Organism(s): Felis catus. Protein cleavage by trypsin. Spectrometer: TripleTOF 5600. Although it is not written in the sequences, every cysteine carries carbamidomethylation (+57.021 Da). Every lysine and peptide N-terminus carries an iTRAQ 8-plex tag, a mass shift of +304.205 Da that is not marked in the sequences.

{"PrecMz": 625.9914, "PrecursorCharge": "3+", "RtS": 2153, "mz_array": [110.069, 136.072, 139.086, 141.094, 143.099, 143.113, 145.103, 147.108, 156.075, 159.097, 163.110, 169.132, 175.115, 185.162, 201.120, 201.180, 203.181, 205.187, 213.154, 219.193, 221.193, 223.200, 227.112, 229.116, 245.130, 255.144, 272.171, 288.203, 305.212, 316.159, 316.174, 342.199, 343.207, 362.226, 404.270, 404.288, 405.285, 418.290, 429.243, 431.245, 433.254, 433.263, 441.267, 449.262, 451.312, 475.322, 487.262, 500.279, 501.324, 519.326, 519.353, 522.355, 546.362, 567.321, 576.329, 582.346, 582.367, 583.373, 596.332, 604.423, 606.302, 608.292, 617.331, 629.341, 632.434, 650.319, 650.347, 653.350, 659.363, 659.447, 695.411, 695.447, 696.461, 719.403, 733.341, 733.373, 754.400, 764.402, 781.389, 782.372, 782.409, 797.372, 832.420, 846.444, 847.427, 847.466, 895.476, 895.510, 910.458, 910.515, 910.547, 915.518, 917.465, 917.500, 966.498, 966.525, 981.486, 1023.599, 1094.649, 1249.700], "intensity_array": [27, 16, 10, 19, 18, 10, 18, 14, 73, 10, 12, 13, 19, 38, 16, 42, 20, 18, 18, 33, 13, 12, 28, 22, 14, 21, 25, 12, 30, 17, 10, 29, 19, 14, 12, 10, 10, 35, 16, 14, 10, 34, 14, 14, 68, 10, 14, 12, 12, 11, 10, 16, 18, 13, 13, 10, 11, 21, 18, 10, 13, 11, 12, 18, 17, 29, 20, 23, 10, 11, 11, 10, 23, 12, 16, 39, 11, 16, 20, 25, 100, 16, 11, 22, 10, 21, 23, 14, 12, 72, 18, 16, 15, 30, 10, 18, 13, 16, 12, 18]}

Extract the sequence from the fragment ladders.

The neutral mass is 1874.952 Da for the 3+ precursor at m/z 625.9914.

y ions in order from the C-terminus, measured from water plus a proton (19.018):
y1 175.115: +156.097 = R
y2 272.171: +97.056 = P
y4 487.262: +215.091 = a gap (could be N + T, or Q + S, in either order)
y5 650.319: +163.057 = Y
y6 797.372: +147.053 = M(+15.99)
y7 910.458: +113.086 = L/I
y8 981.486: +71.028 = A
From the last y ion to the whole peptide (MH+): 894.47 = a gap, left open

Here is the b series, read from the N-terminus and starting from a proton (1.007):
b2 449.262: +448.255 = a gap (could be G + S, after taking off the terminal +304.21, in either order)
b3 596.332: +147.070 = F
b4 653.350: +57.018 = G
b5 782.409: +129.059 = E
b6 895.476: +113.067 = L/I
b7 966.525: +71.049 = A

So far the sequence reads [gap 448.255]FGELALM[Oxidation]Y[gap 215.091]PR, with masses in place of the unread parts. Each L may be isoleucine.

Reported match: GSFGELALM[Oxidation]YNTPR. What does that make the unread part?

The gap of 448.255 is [iTRAQ8plex]-GS, calculated 448.259.
The gap of 215.091 is NT, calculated 215.091.
Peptide mass: 1874.950 Da (calculated).

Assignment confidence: 99%
Ion assignments: b5 at 782.409, whole tag at 305.212, y5 at 650.319, y2 at 272.171, b6 at 895.476, b4 at 653.350, y7-CH4SO at 846.444, y2-NH3 at 255.144, y1 at 175.115, b3 at 596.332, b7 at 966.525, y6 at 797.372, b5-H2O at 764.402, y4 at 487.262, b2 at 449.262, y8 at 981.486, y7 at 910.458, a5 at 754.400